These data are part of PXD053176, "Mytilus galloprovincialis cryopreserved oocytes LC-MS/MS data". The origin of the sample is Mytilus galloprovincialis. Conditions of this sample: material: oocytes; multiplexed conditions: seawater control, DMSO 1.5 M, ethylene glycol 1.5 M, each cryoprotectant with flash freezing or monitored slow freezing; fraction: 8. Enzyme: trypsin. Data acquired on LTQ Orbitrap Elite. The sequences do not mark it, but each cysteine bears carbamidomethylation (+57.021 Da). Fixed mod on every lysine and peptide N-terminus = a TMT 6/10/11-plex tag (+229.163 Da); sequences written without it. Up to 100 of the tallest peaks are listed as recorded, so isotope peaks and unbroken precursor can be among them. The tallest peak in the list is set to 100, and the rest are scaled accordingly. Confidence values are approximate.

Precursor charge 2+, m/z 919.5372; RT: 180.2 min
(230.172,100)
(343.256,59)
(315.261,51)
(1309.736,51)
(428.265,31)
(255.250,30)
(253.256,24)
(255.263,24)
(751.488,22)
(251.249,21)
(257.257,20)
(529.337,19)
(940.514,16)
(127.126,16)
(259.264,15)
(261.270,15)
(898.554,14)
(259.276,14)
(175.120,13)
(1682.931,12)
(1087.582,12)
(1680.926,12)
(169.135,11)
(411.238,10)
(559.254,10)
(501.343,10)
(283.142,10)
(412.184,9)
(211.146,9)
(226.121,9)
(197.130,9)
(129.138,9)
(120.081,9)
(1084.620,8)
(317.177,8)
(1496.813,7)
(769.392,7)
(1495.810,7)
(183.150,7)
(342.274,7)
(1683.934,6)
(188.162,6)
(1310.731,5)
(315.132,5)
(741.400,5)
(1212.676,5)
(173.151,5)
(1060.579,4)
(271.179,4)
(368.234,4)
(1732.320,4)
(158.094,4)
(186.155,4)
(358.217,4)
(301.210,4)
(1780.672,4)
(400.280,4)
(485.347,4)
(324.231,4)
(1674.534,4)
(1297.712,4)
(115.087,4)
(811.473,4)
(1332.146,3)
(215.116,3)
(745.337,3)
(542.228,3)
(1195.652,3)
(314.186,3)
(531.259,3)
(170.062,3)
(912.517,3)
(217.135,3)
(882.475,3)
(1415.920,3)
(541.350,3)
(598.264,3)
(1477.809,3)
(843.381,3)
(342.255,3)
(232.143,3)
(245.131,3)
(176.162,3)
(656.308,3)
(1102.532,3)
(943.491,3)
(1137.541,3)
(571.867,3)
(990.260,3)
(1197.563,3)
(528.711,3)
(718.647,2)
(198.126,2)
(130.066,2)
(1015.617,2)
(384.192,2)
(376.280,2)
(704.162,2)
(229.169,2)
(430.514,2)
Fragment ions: 175.120 [y1 +R], 232.143 [y2 +G], 428.265 [y4 +PV], 541.350 [y5 +I], 751.488 [y7 +PL], 898.554 [y8 +F], 1084.620 [y10 +GE], 1212.676 [y11 +Q], 1309.736 [y12 +P], 1495.810 [y13 +W], 343.256 [b1 +I], 529.337 [b2 +W], 811.473 [b5 +PQG], 940.514 [b6 +E], 1087.582 [b7 +F], 1297.712 [b9 +PL], 158.094 [y1-NH3], 215.116 [y2-NH3], 314.186 [y3-NH3], 411.238 [y4-NH3], 1195.652 [y11-NH3], 1477.809 [y13-H2O], 315.261 [a1], 501.343 [a2], 912.517 [a6], 283.142 [int(PQG)], 315.132 [int(QGE)], 324.231 [int(PLI)], 358.217 [int(FPL)], 412.184 [int(PQGE)], 559.254 [int(PQGEF)], 656.308 [int(PQGEFP)], 120.081 [imm F], 230.172 [intact tag], 127.126 [reporter ion], 129.138 [reporter ion], 1310.731 [y12 13C], 1496.813 [y13 13C]
Rank 1: IWPQGEFPLIPVGR
Est. probability: 99%
Molecular formula: C86[13C]4H137N20[15N]O20
Share of listed intensity explained: 58%
Backbone bonds with an ion: 11 of 13
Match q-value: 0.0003
Neutral mass: 1837.060 Da